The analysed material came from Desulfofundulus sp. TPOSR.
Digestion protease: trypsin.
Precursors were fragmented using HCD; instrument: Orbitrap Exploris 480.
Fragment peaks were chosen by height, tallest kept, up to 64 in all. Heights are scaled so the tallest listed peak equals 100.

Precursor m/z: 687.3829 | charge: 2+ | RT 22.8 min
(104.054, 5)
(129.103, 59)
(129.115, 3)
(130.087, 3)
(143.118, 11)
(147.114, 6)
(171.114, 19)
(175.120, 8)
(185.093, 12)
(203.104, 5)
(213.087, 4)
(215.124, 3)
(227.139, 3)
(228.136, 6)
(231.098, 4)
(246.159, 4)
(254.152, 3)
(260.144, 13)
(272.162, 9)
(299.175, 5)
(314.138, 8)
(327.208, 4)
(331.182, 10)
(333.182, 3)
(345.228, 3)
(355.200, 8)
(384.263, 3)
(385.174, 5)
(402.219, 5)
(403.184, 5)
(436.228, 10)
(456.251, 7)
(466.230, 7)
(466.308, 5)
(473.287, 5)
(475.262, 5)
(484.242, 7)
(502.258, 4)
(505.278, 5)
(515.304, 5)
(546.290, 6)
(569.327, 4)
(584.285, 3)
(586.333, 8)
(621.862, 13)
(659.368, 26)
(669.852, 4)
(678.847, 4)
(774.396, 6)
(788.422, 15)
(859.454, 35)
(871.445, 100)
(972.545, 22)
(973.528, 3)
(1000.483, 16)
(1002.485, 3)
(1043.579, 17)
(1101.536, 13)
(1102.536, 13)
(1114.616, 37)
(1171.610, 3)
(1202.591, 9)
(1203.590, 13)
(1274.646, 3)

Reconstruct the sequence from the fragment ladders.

A precursor at m/z 687.3829 with charge 2+ means a neutral mass of 1372.751 Da.

y ladder, starting at 19.018 for water plus a proton, read from the C-terminus:
y1 147.114: +128.096 = K
y 333.182: +186.068 = maybe W, or A + D, or E + G; order not shown
y 546.290: +213.108 = maybe G + R, or N + V; order not shown
y 659.368: +113.078 = L/I
y 788.422: +129.054 = E
y 859.454: +71.032 = A
y 972.545: +113.091 = L/I
y 1043.579: +71.034 = A
y 1114.616: +71.037 = A
From the last y ion to the whole peptide (MH+): 259.14 = maybe K + M; order not shown

b fragments, read from the N-terminus, starting with one proton (1.007):
b2 260.144: +259.137 = maybe K + M; order not shown
b3 331.182: +71.038 = A
b4 402.219: +71.037 = A
b5 515.304: +113.085 = L/I

Partial sequence: [gap 259.137]AALAEL[gap 213.108][gap 186.068]K. Read L as L or I.

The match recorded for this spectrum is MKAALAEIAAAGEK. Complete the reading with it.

MK weighs 259.135, for the gap of 259.137.
AAA weighs 213.111, for the gap of 213.108.
GE weighs 186.064, for the gap of 186.068.
Total: 1372.738 Da calculated, 1372.751 Da from the precursor.

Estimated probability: 99%
Ions assigned: 147.11 [y1], 333.18 [y3], 546.29 [y6], 659.37 [y7], 788.42 [y8], 859.45 [y9], 972.55 [y10], 1043.58 [y11], 1114.62 [y12], 621.86 [y13(2+)], 260.14 [b2], 331.18 [b3], 402.22 [b4], 515.30 [b5], 129.10 [y1-H2O], 130.09 [y1-NH3], 384.26 [internal KAAL], 104.05 [immonium M]